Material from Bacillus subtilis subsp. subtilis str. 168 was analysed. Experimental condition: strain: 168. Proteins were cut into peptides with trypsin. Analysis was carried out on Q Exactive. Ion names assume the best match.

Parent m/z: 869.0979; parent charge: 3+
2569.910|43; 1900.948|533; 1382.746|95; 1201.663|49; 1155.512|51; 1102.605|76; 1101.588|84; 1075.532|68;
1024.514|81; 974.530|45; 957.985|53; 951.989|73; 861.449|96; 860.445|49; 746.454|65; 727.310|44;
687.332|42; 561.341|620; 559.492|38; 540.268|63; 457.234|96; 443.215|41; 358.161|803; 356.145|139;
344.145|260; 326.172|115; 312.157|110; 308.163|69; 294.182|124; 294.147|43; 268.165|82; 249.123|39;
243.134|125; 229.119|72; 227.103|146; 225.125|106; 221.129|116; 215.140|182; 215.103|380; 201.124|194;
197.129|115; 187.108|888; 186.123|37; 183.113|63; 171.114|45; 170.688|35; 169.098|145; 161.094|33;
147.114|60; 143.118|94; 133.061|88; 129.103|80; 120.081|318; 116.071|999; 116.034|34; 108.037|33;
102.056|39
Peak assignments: [(187.108, "a2"), (561.341, "y5"), (215.103, "b2"), (120.081, "immonium F"), (344.145, "b3"), (356.145, "internal PEE"), (294.182, "y2"), (197.129, "y3++"), (268.165, "internal PAV"), (129.103, "y1-H2O"), (746.454, "y7"), (147.114, "y1"), (957.985, "y17++"), (727.310, "internal PEEYHA"), (443.215, "b4"), (102.056, "immonium E")]
Proposed peptides:
  DVEVTFPEEYHAEELAGKPAVFK (confidence 0.90)
Modifications: none
Molecular formula: C120H177N27O38
Monoisotopic mass: 2604.2748 Da
Backbone bonds with an ion: 9 of 22
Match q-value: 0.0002
From protein: Trigger factor (tig, A0AAX3RSR3)
Position in protein: 214-236
Observed mass: 2604.272 Da
Order taken from the database: D1-V2, T5-F6, P7-A16, G17-K18, P19-A20